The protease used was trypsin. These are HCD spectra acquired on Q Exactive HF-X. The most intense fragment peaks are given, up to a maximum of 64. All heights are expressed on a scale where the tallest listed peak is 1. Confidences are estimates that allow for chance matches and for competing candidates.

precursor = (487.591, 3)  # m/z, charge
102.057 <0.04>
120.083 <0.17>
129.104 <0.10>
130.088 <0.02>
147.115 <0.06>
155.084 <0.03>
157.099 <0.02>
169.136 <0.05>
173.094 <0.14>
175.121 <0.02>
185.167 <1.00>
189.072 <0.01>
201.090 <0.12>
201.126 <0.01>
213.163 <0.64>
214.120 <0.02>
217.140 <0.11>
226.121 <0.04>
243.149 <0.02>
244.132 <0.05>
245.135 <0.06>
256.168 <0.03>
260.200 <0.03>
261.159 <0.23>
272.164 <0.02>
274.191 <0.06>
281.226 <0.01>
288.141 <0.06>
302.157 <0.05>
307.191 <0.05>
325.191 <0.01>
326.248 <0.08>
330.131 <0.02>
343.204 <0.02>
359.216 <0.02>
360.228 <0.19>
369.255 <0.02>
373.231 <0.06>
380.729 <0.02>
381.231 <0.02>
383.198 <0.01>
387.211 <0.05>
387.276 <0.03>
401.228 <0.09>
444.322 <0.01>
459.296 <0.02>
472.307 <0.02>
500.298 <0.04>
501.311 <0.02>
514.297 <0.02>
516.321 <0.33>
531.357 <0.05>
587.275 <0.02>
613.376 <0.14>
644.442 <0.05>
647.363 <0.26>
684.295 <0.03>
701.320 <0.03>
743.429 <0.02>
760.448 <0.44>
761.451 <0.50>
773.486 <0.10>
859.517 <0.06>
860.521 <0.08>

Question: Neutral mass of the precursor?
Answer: The m/z less the proton mass (1.00728), all multiplied by 3, is 1459.751 Da.

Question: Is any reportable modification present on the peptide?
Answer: No, none.

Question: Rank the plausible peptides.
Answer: KDEVDNFPELVR
Chance of being right: 0.98

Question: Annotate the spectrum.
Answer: 102.057 [E immonium], 120.083 [F immonium], 175.121 [y1], 226.121 [b2-H2O], 244.132 [b2], 274.191 [y2], 307.191 [y5^2], 380.729 [y6^2], 387.276 [y3], 516.321 [y4], 587.275 [b5], 613.376 [y5], 684.295 [b6-NH3], 701.320 [b6], 760.448 [y6]
Probably co-isolated: IVIMGVVNK [z=2] - 147.115 [y1], 213.163 [b2], 261.159 [y2], 326.248 [b3], 360.228 [y3], 459.296 [y4], 647.363 [y6], 859.517 [y8]